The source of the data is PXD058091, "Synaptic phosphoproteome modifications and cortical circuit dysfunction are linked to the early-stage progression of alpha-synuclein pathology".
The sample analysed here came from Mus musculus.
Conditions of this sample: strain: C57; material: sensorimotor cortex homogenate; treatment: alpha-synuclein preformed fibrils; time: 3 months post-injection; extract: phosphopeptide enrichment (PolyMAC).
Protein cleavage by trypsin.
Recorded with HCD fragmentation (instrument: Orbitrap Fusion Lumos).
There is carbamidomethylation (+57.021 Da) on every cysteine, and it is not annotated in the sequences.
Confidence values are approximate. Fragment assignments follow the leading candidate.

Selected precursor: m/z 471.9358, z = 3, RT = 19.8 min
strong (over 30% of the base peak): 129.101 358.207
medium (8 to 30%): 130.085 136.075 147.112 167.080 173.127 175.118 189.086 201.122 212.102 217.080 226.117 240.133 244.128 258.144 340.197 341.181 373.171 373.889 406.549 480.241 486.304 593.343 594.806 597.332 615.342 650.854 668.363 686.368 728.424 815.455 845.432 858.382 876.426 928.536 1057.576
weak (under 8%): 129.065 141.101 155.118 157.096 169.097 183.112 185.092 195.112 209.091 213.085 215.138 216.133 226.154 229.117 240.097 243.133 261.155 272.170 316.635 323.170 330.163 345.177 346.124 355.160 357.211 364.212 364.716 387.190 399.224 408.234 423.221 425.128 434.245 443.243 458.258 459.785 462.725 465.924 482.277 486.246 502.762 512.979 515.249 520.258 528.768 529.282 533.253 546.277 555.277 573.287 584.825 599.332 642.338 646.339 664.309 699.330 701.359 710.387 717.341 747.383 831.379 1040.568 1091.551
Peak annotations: 147.112 [y1+ +K]; 261.155 [y2+ +N]; 358.207 [y3+ +P]; 486.304 [y4+ +K]; 615.342 [y5+ +E]; 728.424 [y6+ +I]; 364.716 [y6++]; 815.455 [y7+ +S]; 408.234 [y7++]; 928.536 [y8+ +L]; 1057.576 [y9+ +E]; 593.343 [y10++ +K]; 650.854 [y11++ +D]; 229.117 [b2+ +LD]; 357.211 [b3+ +K]; 486.246 [b4+ +E]; 599.332 [b5+ +L]; 686.368 [b6+ +S]; 129.101 [y1-H2O+]; 130.085 [y1-NH3+]; 244.128 [y2-NH3+]; 340.197 [y3-H2O+]; 341.181 [y3-NH3+]; 597.332 [y5-H2O+]; 399.224 [y7-H2O++]; 1040.568 [y9-NH3+]; 584.825 [y10-NH3++]; 642.338 [y11-NH3++]; 668.363 [b6-H2O+]; 201.122 [a2+]; 458.258 [a4+]; 465.924 [p-H2O+++]; 330.163 [int. ELS]; 355.160 [int. DKE-H2O]; 373.171 [int. DKE]
Match: LDKELSIEKPNK [0.99]
Modifications: none
Elemental formula: C62H108N16O21
Calculated monoisotopic mass: 1412.7875 Da
Mass error: -1.4 ppm
Intensity explained: 48%
Bonds covered: 11 of 11
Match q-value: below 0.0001
Observed mass: 1412.786 Da
Order not shown by the fragments: none